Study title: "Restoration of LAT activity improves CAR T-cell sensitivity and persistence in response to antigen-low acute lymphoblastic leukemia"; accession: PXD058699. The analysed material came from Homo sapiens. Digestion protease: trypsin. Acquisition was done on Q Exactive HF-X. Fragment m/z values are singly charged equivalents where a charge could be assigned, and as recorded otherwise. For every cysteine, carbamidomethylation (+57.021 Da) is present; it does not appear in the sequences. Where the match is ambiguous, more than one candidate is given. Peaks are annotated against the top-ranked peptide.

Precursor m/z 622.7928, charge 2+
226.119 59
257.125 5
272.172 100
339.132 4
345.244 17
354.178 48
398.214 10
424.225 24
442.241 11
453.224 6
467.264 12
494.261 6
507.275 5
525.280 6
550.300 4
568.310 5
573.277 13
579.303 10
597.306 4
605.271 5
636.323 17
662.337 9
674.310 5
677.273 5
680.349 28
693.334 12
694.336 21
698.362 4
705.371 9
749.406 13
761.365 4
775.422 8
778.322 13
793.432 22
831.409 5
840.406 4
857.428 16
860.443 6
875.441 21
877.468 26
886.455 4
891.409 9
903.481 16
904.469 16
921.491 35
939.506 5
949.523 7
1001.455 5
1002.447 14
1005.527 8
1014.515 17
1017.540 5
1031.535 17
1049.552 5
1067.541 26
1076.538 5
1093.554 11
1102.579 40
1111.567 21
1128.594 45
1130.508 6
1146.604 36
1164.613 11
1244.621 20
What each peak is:
mz,ion
226.119,b(2)
257.125,QQ internal
272.172,y(2)
354.178,b(3)
442.241,y(4)-H3PO4
467.264,b(4)
525.280,y(9)-H3PO4^2+
550.300,b(5)-H2O
568.310,b(5)
579.303,y(5)-H3PO4
677.273,y(5)
680.349,y(6)-H3PO4
705.371,b(6)
778.322,y(6)
793.432,y(7)-H3PO4
875.441,b(8)-H3PO4
891.409,y(7)
921.491,y(8)-H3PO4
1001.455,y(8)-H2O
1002.447,y(8)-NH3
1049.552,y(9)-H3PO4
1130.508,y(9)-NH3
Likeliest peptide: PQQITHTS[Phospho]PR (95%)
Molecular formula: C49H82N17O19P | Error: -0.0 ppm | Protein match: Histone deacetylase complex subunit SAP130 (SAP130, Q9H0E3) | Residues: 435-444 | Protein's organism: Homo sapiens | Neutral mass: 1243.571 Da | Order taken from the database: P1-Q2, T7-S8, P9-R10